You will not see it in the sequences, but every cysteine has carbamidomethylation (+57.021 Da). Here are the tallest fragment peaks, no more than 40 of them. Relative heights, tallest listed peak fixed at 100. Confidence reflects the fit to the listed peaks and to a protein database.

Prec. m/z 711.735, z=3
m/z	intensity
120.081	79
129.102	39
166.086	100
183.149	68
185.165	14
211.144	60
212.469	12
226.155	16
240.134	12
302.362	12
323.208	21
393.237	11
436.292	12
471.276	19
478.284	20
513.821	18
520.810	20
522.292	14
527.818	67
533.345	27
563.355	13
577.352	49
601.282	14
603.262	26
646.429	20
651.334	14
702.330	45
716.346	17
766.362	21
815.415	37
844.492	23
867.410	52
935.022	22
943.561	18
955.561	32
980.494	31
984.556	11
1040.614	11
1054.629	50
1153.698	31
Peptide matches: {"LPPKPLPPDVVITDEKEVF": "firm, 99%"}
Calculated mass: 2132.1769 Da | Intensity explained: 69% | Cleavages seen: 13 of 18 | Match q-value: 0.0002 | Neutral mass: 2132.183 Da | Peptide ends: one end was not made by the enzyme
Fragment assignments:
120.081	79	immonium F
129.102	39	?
166.086	100	y(1)
183.149	68	a(2)
185.165	14	?
211.144	60	b(2)
212.469	12	?
226.155	16	internal PK
240.134	12	?
302.362	12	?
323.208	21	internal PPK
393.237	11	?
436.292	12	b(4)
471.276	19	?
478.284	20	b(9)²⁺
513.821	18	?
520.810	20	?
522.292	14	y(4)
527.818	67	b(10)²⁺
533.345	27	b(5)
563.355	13	?
577.352	49	b(11)²⁺
601.282	14	?
603.262	26	?
646.429	20	b(6)
651.334	14	y(5)
702.330	45	?
716.346	17	?
766.362	21	y(6)
815.415	37	?
844.492	23	?
867.410	52	y(7)
935.022	22	b(17)²⁺
943.561	18	?
955.561	32	b(9)
980.494	31	y(8)
984.556	11	b(18)²⁺
1040.614	11	?
1054.629	50	b(10)
1153.698	31	b(11)

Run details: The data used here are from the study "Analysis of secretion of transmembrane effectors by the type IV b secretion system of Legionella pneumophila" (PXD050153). Origin (species): Legionella pneumophila. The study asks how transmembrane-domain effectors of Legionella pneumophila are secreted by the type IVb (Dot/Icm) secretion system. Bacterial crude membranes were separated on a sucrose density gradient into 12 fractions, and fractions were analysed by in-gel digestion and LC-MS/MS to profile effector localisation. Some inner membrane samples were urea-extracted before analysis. The sample was digested using trypsin. Instrument = Q Exactive; fragmentation = HCD.